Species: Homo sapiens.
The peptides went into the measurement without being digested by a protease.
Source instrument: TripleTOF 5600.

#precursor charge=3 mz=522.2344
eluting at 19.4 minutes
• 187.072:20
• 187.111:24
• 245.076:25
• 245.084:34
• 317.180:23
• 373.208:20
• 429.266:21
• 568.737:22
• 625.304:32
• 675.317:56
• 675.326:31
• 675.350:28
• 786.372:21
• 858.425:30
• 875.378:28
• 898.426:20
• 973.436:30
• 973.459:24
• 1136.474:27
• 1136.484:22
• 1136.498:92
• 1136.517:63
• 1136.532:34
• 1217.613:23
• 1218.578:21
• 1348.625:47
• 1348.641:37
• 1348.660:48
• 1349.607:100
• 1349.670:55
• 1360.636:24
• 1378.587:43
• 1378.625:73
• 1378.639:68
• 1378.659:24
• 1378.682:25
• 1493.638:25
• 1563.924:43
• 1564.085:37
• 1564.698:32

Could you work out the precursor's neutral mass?
Result 1563.681 Da; calc: (m/z − 1.00728) × 3.

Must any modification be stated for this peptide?
None.

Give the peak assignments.
187.072  b2+
568.737  y9++
625.304  y10++
858.425  y7+
973.436  y8+
1136.484  y9+
1360.636  y11-H2O+
1378.625  y11+
1493.638  y12+
1564.698  precursor+

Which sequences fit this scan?
ADEIYDCKVEHWG - 99%

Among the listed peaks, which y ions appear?
y7, y8, y9, y10, y11 and y12.

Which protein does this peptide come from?
HLA class II histocompatibility antigen, DQ alpha 2 chain (HLA-DQA2, P01906), residues 183 to 195.

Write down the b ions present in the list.
b2.

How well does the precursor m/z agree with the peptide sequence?
The expected m/z is 522.2294, making the error +9.6 ppm.